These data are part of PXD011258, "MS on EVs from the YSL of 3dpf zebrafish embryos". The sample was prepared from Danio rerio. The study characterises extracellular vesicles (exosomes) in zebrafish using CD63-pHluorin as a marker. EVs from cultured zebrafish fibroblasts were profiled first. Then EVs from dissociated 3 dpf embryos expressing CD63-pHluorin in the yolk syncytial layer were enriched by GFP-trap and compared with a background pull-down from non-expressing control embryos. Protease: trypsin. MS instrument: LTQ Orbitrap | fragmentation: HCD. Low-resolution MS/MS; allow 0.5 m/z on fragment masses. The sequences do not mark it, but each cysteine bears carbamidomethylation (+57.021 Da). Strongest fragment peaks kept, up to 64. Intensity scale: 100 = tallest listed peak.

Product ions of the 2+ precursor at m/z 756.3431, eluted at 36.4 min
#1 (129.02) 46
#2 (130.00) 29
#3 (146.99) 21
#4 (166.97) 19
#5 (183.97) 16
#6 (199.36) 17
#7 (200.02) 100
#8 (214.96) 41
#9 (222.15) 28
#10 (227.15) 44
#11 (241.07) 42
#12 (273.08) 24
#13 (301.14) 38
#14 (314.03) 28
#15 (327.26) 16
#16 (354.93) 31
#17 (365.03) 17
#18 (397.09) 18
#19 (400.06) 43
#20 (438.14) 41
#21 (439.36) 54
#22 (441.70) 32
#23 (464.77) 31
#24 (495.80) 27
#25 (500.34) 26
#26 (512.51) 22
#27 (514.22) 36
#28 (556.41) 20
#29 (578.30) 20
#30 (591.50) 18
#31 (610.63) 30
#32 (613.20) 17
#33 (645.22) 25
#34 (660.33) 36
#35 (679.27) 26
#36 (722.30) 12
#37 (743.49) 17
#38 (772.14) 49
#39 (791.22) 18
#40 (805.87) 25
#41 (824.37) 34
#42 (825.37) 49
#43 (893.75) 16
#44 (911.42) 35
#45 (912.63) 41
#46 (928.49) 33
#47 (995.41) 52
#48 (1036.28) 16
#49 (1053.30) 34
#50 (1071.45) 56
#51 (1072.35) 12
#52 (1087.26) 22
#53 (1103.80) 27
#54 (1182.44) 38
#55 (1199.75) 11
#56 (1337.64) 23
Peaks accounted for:
146.99: y1
613.20: y5
824.37: y7
911.42: y8
1071.45: y9
129.02: b2
200.02: b3
1072.35: y9 iso1
First choice: AGALQCSPNDSYTK
ID confidence: near certain, 99%
Close rivals: none
PTMs: only the fixed ones; Elemental formula: C62H98N18O24S; Calculated mass: 1510.6722 Da; Bond coverage: 7 of 13; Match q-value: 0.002; From protein: Talin-1 isoform X1 (tln1, A0A8M2B1K5); Protein positions: 1951-1964; Protein's organism: Danio rerio; Measured neutral mass: 1510.672 Da; Order not shown by the fragments: A1-G2, L4-Q5, P8-N9, D10-T13